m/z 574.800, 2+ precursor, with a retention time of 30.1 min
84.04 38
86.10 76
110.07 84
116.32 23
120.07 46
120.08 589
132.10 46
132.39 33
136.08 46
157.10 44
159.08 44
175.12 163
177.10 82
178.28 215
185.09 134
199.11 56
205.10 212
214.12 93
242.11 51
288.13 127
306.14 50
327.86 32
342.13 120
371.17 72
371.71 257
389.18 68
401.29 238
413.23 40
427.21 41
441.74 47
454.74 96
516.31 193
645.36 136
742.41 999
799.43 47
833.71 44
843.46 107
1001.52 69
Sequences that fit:
  FGTTPEDILR | 99%
Share of listed intensity explained: 75%
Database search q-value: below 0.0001
Protein match: Thrombospondin-1 (THBS1, P07996)
Location: 219-228
Organism: Homo sapiens
Measured neutral mass: 1147.585 Da
Termini: one end was not made by the enzyme
What each peak is: y1 = 175.12 | y3 = 401.29 | y4 = 516.31 | y5 = 645.36 | y6 = 742.41 | y6 2+ = 371.71 | y7 = 843.46 | y9 = 1001.52 | b2 = 205.10 | b3 = 306.14 | y7-H2O 2+ = 413.23 | b3-H2O = 288.13 | b4-H2O = 389.18 | a2 = 177.10 | GT internal = 159.08 | TP internal = 199.11 | PED internal = 342.13 | Imm-E-H2O = 84.04 | Imm-L/I = 86.10 | Imm-F = 120.08

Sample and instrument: Material from Homo sapiens was analysed. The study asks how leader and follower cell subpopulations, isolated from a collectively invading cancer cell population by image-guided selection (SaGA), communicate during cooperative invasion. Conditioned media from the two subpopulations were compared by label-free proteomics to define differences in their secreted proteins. Conditioned media from leader and follower cultures; label-free LC-MS/MS proteomics on Orbitrap Fusion Lumos, searched against human UniProtKB/Swiss-Prot. Cleaved with trypsin. Which instrument and fragmentation? Thermo Orbitrap Fusion Lumos Tribrid and HCD.